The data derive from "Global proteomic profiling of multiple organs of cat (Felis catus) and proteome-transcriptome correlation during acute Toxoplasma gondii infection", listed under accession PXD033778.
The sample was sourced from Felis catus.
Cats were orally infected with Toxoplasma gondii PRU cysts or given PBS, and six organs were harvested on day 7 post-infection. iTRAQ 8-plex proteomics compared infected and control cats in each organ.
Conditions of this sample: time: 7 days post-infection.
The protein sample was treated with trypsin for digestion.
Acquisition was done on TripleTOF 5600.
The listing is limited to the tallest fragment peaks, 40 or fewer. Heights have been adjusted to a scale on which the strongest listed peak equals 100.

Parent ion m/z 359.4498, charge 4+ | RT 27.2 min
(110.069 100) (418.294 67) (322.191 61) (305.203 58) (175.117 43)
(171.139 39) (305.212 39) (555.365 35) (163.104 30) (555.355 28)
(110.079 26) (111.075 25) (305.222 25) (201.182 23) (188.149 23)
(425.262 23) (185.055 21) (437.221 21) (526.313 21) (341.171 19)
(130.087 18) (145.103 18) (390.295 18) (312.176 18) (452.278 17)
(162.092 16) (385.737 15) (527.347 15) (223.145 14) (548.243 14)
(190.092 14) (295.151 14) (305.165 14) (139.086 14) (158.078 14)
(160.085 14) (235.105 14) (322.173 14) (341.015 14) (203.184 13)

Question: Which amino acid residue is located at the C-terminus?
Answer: R (arginine).

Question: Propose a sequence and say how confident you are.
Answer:
* (itraq8)-LDDNFTIHR (90%)

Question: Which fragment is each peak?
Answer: y1 175.117, y2 312.176, y3 425.262, y4 526.313, b1 418.294, y2-NH3 295.151, a1 390.295, immonium H 110.069, intact tag 305.212

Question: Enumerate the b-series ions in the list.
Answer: b1.